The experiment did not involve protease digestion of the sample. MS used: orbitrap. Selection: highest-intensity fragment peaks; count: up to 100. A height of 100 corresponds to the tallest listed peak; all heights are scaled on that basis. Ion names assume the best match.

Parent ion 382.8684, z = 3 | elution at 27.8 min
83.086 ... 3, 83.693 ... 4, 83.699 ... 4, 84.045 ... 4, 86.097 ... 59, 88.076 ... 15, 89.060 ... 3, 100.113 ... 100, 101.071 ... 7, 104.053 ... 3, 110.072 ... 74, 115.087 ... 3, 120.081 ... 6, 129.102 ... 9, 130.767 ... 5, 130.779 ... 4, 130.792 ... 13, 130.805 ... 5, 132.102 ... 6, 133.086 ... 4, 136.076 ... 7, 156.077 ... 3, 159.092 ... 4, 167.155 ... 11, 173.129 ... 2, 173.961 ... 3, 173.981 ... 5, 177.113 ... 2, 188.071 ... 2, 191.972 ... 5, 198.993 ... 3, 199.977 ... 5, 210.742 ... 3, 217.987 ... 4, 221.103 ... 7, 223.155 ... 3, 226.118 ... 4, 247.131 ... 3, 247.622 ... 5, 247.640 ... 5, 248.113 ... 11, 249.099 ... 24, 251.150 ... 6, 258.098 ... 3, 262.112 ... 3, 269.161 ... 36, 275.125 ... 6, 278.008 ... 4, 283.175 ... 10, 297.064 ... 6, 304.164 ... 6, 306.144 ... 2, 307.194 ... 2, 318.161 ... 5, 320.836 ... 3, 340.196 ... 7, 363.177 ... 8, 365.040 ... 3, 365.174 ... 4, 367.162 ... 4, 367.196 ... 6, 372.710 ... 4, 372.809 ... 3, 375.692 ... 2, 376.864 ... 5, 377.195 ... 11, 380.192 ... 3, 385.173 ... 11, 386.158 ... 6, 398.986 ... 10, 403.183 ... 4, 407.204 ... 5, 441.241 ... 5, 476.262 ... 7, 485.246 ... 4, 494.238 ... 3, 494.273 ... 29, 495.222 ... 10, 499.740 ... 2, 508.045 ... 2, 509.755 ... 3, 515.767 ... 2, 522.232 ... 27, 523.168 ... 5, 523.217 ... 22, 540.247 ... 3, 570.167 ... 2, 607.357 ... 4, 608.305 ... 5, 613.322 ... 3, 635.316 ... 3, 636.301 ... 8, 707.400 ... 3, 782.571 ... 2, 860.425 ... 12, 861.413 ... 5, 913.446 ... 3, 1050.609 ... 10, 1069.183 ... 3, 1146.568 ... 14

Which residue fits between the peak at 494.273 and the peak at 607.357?
Peak-to-peak difference 113.084; matches leucine or isoleucine (L/I), residue mass 113.084.

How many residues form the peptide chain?
It has 9 residues.

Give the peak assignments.
132.102 → y_1 +L
269.161 → y_2 +H
494.273 → y_4 +PQ
247.640 → y_4(2+)
607.357 → y_5 +L
372.710 → y_6(2+) +H
441.241 → y_7(2+) +H
403.183 → b_3 +QHH
540.247 → b_4 +H
375.692 → b_6(2+) +LP
251.150 → y_2-H2O
380.192 → y_3-NH3
476.262 → y_4-H2O
248.113 → b_2-H2O
249.099 → b_2-NH3
385.173 → b_3-H2O
386.158 → b_3-NH3
522.232 → b_4-H2O
523.217 → b_4-NH3
262.112 → b_4-NH3(2+)
635.316 → b_5-H2O
636.301 → b_5-NH3
318.161 → b_5-H2O(2+)
860.425 → b_7-H2O
861.413 → b_7-NH3
499.740 → b_8-NH3(2+)
101.071 → a_1
376.864 → precursor-H2O(3+)
377.195 → precursor-NH3(3+)
226.118 → PQ internal
247.131 → HH-CO internal
275.125 → HH internal
363.177 → PQH internal
84.045 → immonium Q-NH3
86.097 → immonium L/I
110.072 → immonium H

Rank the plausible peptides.
1) QHHHLPQHL 0.99